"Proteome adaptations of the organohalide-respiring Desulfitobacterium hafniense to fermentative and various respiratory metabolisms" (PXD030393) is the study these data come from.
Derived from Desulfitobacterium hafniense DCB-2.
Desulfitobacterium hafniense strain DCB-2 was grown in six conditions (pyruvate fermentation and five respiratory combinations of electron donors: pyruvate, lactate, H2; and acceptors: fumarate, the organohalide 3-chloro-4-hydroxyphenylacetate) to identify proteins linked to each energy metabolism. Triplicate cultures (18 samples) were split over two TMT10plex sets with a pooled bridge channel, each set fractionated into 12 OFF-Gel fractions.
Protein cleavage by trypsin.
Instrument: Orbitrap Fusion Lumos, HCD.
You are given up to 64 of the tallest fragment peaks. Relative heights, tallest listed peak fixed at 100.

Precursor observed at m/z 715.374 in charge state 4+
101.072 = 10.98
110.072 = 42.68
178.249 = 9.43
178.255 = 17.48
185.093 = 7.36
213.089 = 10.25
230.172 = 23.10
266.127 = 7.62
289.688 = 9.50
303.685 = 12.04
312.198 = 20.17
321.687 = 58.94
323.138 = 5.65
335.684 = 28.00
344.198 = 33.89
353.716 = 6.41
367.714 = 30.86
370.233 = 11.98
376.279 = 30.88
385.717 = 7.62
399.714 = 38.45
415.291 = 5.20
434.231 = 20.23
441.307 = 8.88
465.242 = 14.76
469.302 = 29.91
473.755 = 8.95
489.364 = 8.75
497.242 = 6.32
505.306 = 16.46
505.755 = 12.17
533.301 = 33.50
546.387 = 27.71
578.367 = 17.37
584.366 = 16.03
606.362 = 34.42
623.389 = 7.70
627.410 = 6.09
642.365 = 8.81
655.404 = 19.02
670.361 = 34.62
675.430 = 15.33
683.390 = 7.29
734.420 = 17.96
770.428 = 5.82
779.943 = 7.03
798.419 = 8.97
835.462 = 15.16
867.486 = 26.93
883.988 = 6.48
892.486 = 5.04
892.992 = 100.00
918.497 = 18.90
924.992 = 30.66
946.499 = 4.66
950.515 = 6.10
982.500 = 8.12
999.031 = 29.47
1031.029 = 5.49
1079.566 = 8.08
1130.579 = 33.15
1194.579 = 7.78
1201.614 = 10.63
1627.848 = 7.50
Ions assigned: [(892.99, "y12-64^2"), (110.07, "immonium H"), (399.71, "b5^2"), (670.36, "b4"), (606.36, "b4-64"), (533.30, "b3"), (1130.58, "y8-64"), (376.28, "y1"), (924.99, "y12^2"), (469.30, "b3-64"), (999.03, "y14-64^2"), (335.68, "b4^2"), (546.39, "y3"), (867.49, "int PDPEK(+229.16)A"), (230.17, "whole tag"), (434.23, "b2"), (655.40, "int PEK(+229.16)A"), (918.50, "y6-64"), (734.42, "b5-64"), (505.31, "a3"), (584.37, "int PEK(+229.16)"), (675.43, "y4"), (835.46, "y5"), (505.76, "b7^2"), (370.23, "b2-64"), (101.07, "immonium Q"), (1201.61, "y9-64"), (798.42, "b5"), (642.37, "a4"), (489.36, "y2"), (982.50, "y6"), (1194.58, "y8"), (497.24, "b7-17^2"), (770.43, "a5"), (1031.03, "y14^2"), (946.50, "b7-64")]
Peptide: (+229.16)-GM(+15.99)VHQPDPEK(+229.16)APDM(+15.99)C(+57.02)EGIK(+229.16) - 99%
Calculated mass: 2857.4381 Da; Matched intensity: 69%; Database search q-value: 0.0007; Protein match: Phospho-2-dehydro-3-deoxyheptonate aldolase (Dhaf_2517, B8FUD1); Species: Desulfitobacterium hafniense; Neutral mass: 2857.467 Da; Order not shown by the fragments: G1-M2, P6-D7, P8-A11, P12-D13